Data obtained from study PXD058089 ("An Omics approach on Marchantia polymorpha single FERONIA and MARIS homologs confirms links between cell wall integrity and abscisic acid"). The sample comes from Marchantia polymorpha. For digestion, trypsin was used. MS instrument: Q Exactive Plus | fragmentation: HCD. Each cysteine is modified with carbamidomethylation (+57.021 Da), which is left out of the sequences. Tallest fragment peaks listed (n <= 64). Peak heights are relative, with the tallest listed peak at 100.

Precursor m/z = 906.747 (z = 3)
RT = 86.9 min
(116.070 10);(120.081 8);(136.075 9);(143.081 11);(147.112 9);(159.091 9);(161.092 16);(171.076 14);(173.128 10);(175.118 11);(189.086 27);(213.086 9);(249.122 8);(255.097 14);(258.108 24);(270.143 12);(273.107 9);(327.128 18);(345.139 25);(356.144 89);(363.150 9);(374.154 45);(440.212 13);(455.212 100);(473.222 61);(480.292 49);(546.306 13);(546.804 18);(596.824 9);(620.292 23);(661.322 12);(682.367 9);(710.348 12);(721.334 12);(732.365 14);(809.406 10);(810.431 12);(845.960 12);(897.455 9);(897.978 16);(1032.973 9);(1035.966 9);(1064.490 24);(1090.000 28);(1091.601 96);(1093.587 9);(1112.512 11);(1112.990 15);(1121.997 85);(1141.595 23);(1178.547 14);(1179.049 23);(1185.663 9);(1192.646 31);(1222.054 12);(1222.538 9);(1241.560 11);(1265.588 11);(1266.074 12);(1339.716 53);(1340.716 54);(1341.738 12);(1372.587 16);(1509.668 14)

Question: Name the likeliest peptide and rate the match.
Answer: STSSLN(deam)GTSM(ox)ILHMETSDVETAFSR (confidence 0.95)

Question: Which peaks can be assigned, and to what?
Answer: 1121.997 is y20++, 1090.000 is y20-CH4SO++, 189.086 is b2+, 345.139 is b4-H2O+, 258.108 is b3-H2O+, 1064.490 is y19++, 1179.049 is y21++ isotope, 1372.587 is y12+, 161.092 is a2+, 1112.990 is y20-H2O++, 1178.547 is y21++, 171.076 is b2-H2O+, 1509.668 is y13+, 710.348 is y6+, 1222.054 is y22++, 1112.512 is y10+, 1265.588 is y23++, 175.118 is y1+, 1241.560 is y11+, 809.406 is y7+, 1035.966 is y18++, 363.150 is b4+, 120.081 is immonium F

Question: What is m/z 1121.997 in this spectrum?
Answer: The ion observed at m/z 1121.997 is y20++. It represents the last 20 residues (NGTSMILHMETSDVETAFSR), charge 2+.

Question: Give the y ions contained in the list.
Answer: y1, y6, y7, y10, y11, y12, y13, y18, y19, y20, y21, y22 and y23.

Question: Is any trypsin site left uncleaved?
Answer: None present.